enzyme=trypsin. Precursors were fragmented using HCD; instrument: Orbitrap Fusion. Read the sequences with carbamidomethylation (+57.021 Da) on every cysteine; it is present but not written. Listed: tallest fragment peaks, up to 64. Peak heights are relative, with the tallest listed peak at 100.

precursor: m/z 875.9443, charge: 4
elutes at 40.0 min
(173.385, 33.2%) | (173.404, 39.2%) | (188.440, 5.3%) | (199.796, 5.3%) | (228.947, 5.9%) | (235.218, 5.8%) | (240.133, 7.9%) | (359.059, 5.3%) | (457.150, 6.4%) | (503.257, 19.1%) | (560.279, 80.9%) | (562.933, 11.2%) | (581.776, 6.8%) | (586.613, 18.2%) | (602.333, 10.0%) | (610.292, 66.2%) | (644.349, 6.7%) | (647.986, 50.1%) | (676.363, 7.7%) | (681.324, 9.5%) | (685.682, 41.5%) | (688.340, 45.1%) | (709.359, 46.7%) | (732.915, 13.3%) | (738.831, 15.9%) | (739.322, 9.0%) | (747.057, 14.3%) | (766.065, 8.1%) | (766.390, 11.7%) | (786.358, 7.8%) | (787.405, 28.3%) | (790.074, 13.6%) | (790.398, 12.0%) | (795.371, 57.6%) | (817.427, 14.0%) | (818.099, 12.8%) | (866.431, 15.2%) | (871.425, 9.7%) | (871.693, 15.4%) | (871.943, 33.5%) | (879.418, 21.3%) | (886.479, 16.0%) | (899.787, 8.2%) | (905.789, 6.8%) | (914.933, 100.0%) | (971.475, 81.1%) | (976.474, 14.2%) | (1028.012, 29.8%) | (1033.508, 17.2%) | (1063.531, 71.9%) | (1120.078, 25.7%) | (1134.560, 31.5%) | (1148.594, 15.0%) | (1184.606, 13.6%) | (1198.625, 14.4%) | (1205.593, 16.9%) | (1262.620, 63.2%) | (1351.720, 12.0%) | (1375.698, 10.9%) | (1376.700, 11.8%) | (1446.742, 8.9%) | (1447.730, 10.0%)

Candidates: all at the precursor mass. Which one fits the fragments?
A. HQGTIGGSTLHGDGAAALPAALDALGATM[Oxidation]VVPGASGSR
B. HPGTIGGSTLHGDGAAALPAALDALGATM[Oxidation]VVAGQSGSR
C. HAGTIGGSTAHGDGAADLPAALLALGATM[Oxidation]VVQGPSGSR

C, peptide HAGTIGGSTAHGDGAADLPAALLALGATM[Oxidation]VVQGPSGSR. Per candidate, the matched b and y ions number 5 for A, 0 for B and 29 for C.

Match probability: 99%
Peak identities:
- 914.933: b21²⁺
- 971.475: b22²⁺
- 560.279: y6
- 1063.531: b24²⁺
- 610.292: b21³⁺
- 1262.620: y13
- 795.371: b18²⁺
- 647.986: b22³⁺
- 709.359: b24³⁺
- 688.340: y7
- 685.682: b23³⁺
- 871.943: precursor-NH3⁴⁺ iso1
- 1134.560: y11
- 1028.012: b23²⁺
- 787.405: y8
- 1120.078: b25²⁺
- 879.418: b20²⁺
- 503.257: y5
- 586.613: b20³⁺
- 1033.508: y10
- 1205.593: y12
- 886.479: y9
- 738.831: b17²⁺
- 871.693: precursor-NH3⁴⁺
- 1148.594: b26²⁺
- 1198.625: y13-CH4SO
- 747.057: b25³⁺
- 1376.700: y14 iso1
- 562.933: b19³⁺
- 1375.698: y14
- 681.324: b8
- 1446.742: y15
- 766.065: b26³⁺
- 240.133: int PAA
- 786.358: b18-H2O²⁺